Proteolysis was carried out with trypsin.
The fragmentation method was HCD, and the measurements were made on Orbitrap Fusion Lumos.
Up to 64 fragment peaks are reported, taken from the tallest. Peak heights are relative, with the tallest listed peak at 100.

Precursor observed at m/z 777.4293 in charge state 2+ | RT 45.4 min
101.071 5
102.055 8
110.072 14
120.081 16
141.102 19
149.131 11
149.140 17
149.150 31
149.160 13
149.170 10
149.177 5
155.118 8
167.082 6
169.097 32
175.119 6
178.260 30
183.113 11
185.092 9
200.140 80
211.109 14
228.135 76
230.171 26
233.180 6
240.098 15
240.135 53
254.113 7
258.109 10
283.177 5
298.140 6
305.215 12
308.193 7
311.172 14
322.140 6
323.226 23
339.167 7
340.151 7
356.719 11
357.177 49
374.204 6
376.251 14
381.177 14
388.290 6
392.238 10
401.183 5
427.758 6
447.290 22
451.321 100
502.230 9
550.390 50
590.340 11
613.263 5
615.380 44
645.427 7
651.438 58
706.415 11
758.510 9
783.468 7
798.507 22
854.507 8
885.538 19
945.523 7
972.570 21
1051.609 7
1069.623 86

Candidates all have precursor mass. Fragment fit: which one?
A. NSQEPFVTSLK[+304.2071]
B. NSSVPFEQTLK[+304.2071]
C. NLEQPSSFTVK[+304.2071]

C
Matched b and y ions: 2 for A, 2 for B and 9 for C.

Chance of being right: 0.99
Peaks accounted for:
101.071,Q immonium
102.055,E immonium
120.081,F immonium
167.082,int(PS-H2O)
185.092,int(PS)
200.140,a2
211.109,b2-NH3
228.135,b2
240.098,int(EQ-H2O)
258.109,int(EQ)
305.215,tag ion
322.140,int(SSF)
339.167,b3-H2O
340.151,b3-NH3
357.177,b3
451.321,y1
550.390,y2
590.340,y8-H2O²⁺
651.438,y3
798.507,y4
885.538,y5
972.570,y6
1051.609,y7-H2O
1069.623,y7